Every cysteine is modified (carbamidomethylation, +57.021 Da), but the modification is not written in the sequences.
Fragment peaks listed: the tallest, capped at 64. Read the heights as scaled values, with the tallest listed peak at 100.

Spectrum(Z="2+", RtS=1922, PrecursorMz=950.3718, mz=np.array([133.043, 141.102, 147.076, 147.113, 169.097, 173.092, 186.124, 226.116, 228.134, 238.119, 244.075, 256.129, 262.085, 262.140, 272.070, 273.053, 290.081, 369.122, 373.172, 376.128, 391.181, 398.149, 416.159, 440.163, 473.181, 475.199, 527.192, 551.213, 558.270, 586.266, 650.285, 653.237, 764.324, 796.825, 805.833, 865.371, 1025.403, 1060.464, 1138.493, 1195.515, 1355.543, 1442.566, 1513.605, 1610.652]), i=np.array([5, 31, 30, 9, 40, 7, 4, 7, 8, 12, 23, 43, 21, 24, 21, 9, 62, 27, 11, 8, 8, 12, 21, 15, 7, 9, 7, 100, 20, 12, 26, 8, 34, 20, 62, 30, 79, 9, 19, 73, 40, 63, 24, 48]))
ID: ECPASCGICTNVCEDK, probability 0.99
Precursor error: +1.2 ppm
Species: Phaeocystis antarctica
Peak annotations: immonium C(cam) at 133.043; int(PA-CO) at 141.102; y1 at 147.113; int(PA) at 169.097; int(PAS-H2O) at 238.119; int(PAS) at 256.129; a2 at 262.085; y2 at 262.140; b2-H2O at 272.070; b2 at 290.081; b3-H2O at 369.122; y3-H2O at 373.172; int(CTN) at 376.128; y3 at 391.181; int(CPAS) at 416.159; b4-H2O at 440.163; int(PASCG) at 473.181; int(CTNV) at 475.199; b5-H2O at 527.192; y4 at 551.213; int(PASCGI) at 586.266; y5 at 650.285; y6 at 764.324; y14-H2O^2 at 796.825; y14^2 at 805.833; y7 at 865.371; y8 at 1025.403; y9 at 1138.493; y10 at 1195.515; y11 at 1355.543; y12 at 1442.566; y13 at 1513.605; y14 at 1610.652

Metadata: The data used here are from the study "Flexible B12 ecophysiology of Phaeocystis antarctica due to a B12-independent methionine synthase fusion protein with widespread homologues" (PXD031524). Organism of origin: Phaeocystis antarctica. Cleaved with trypsin. The mass spectrometer used for acquisition was Q Exactive.